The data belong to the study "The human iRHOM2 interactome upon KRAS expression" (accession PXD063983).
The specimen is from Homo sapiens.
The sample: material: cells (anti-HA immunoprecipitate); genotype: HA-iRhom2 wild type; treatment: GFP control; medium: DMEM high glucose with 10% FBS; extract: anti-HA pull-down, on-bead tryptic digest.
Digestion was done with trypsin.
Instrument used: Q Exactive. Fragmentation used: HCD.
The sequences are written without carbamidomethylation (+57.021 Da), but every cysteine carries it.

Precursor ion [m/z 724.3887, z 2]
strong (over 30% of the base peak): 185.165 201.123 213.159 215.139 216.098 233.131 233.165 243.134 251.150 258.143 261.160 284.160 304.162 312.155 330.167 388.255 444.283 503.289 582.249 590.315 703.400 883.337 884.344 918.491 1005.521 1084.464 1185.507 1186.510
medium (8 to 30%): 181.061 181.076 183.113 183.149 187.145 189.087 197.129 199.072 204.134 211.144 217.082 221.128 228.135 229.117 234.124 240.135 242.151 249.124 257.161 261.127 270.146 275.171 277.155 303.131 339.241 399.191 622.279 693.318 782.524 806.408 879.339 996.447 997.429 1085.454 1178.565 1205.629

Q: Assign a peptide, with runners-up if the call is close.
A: IESLSSQLSN(deam)LQK, probability 0.99

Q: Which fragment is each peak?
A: a2 (215.139); b2 (243.134); y5 (590.315); b3-H2O (312.155); y9 (1005.521); y3 (388.255); b3 (330.167); y2-NH3 (258.143); y6 (703.400); y8 (918.491); y2 (275.171); y11 (1205.629); y2-H2O (257.161); internal SSQ (303.131)

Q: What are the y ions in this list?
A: y2, y3, y5, y6, y8, y9 and y11.

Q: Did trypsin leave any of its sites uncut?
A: Count: 0.

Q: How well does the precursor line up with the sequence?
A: Theory gives m/z 724.3856; the error is then +4.3 ppm.